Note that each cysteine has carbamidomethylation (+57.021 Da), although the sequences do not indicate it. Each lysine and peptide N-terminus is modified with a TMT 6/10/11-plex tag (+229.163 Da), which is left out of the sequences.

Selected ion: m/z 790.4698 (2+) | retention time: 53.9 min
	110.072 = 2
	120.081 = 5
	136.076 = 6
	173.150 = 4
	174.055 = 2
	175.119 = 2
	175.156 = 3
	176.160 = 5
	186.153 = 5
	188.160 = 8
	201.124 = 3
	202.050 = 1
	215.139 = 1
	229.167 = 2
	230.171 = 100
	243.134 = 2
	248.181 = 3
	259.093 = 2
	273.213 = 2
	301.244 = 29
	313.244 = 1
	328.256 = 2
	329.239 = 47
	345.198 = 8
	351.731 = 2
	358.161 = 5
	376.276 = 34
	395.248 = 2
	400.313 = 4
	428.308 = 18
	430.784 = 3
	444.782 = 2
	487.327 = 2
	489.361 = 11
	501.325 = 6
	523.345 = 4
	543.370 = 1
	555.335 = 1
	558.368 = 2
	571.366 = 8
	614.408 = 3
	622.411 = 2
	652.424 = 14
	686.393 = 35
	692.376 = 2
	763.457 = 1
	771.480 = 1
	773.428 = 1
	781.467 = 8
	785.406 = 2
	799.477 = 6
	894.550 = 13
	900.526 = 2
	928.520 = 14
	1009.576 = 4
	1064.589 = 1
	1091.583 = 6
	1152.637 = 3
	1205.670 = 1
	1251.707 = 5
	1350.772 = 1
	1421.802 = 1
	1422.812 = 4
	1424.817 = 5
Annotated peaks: 376.276 -> y1 +K | 489.361 -> y2 +L | 652.424 -> y3 +Y | 781.467 -> y4 +E | 894.550 -> y5 +I | 1009.576 -> y6 +D | 1152.637 -> y7 +E(me) | 1251.707 -> y8 +V | 329.239 -> b1 +V | 428.308 -> b2 +V | 571.366 -> b3 +E(me) | 686.393 -> b4 +D | 799.477 -> b5 +I | 928.520 -> b6 +E | 1091.583 -> b7 +Y | 763.457 -> y4-18 | 301.244 -> a1 | 400.313 -> a2 | 543.370 -> a3 | 771.480 -> a5 | 900.526 -> a6 | 215.139 -> int. VE(me)-28 | 243.134 -> int. VE(me) | 259.093 -> int. E(me)D | 358.161 -> int. VE(me)D | 136.076 -> immonium Y | 230.171 -> cleaved tag
Leading candidate: VVE(me)DIEYLK [strong]
Formula: C68[13C]8H124N12[15N]2O21; Theoretical neutral mass: 1578.9275 Da; Precursor mass error: -1.5 ppm; Intensity explained: 78%; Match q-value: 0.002; Protein: NADH dehydrogenase [ubiquinone] 1 alpha subcomplex subunit 10, mitochondrial (Ndufa10, Q99LC3); Residues: 269-277

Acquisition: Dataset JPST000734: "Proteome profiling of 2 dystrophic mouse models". The specimen is from Mus musculus. Recorded for this sample: strain: C57BL/6 background; material: tibialis anterior muscle; health: mixed: healthy and Duchenne muscular dystrophy models; multiplexed genotypes: wild type, mdx, mdx52 (3 mice each); fraction: IEF fraction 45. Protease for the digest: trypsin. Fragmentation was carried out by HCD, with Q Exactive as the instrument.